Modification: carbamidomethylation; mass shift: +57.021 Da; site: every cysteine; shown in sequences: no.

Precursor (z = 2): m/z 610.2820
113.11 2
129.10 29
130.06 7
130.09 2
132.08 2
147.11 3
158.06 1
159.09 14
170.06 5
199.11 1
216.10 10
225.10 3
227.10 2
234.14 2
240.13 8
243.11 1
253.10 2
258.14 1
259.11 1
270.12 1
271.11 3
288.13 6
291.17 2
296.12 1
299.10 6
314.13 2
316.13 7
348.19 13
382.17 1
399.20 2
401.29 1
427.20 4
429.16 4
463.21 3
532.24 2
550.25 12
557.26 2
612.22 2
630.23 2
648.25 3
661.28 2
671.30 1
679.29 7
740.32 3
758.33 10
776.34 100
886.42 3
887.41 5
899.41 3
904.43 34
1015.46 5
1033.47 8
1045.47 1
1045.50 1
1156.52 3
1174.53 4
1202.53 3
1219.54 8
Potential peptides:
#1 WEKPESDGGSK: 0.99
Mods: none
Chemical formula: C52H78N14O20
Cleavages seen: 10 of 10
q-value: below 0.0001
Protein match: Titin (Ttn, A2ASS6)
Observed mass: 1218.549 Da
Residues whose order the peaks leave open: none
Explained peaks: y1 147.11; y2 234.14; y3 291.17; y4 348.19; y5 463.21; y6 550.25; y7 679.29; y8 776.34; y9 904.43; y10 1033.47; b2 316.13; y1-H2O 129.10; y1-NH3 130.09; y6-H2O 532.24; y7-H2O 661.28; y8-H2O 758.33; y9-H2O 886.42; y9-NH3 887.41; y10-H2O 1015.46; b3-NH3 427.20; b6-NH3 740.32; a2 288.13; internal PE-CO 199.11; internal PE 227.10; internal EK-H2O 240.13; internal EK 258.14; internal PES-H2O 296.12; internal PES 314.13; internal PESD 429.16; Imm-W 159.09

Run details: Sample organism: Mus musculus. Recorded for this sample: material: heart. The digestion used trypsin. The mass spectrometer used for acquisition was Q Exactive.